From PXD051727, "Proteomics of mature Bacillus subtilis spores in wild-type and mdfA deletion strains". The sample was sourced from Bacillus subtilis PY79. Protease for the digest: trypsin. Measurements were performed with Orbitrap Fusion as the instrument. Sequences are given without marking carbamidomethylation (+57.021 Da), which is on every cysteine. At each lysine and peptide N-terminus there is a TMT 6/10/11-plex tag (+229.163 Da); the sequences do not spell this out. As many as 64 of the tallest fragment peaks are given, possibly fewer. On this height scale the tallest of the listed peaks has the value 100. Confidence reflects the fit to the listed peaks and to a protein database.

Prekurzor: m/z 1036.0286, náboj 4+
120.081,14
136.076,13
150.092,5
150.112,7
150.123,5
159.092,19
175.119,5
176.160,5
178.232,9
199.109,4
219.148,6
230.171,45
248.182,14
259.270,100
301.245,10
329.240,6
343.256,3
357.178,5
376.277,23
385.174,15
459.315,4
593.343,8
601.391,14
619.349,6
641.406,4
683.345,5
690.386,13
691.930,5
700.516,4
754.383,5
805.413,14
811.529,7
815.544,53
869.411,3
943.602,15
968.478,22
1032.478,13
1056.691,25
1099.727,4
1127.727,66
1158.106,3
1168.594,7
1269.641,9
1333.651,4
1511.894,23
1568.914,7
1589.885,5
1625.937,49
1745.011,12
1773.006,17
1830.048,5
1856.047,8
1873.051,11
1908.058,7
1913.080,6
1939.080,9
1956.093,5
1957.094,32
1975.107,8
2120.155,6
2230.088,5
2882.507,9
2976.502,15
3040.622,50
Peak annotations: 376.277 y1, 683.345 y3, 754.383 y4, 869.411 y5, 1032.478 y6, 1333.651 y9, 343.256 b1, 700.516 b2, 815.544 b3, 943.602 b4, 1056.691 b5, 1127.727 b6, 641.406 b8 2+, 691.930 b9 2+, 1511.894 b10, 1568.914 b11, 1625.937 b12, 1773.006 b13, 1975.107 b15, 459.315 y2-CH4SO, 619.349 y3-CH4SO, 690.386 y4-CH4SO, 805.413 y5-CH4SO, 968.478 y6-CH4SO, 1168.594 y8-CH4SO, 1269.641 y9-CH4SO, 1856.047 b14-H2O, 1957.094 b15-H2O, 2120.155 b16-H2O, 1099.727 a6, 1745.011 a13, 199.109 int(PT), 357.178 int(N[Deamidated]QI), 385.174 int(PGTE), 120.081 imm F, 136.076 imm Y, 159.092 imm W, 230.171 tag ion
Peptide call: IKN[Deamidated]QIAPGTEGGFTTYWPTGEVTSIYDACM[Oxidation]K selected as M+1 (85%)
Elemental formula: C177[13C]12H290N39[15N]3O57S2 | Matched intensity: 64% | Protein: Aconitate hydratase A (citB, P09339) | Protein positions: 742-772 | Organism: Bacillus subtilis | Neutral mass: 4140.085 Da (M+1 peak) | Residues the ladder does not order: P7-G8, Y16-V22, T23-I25, C29-M30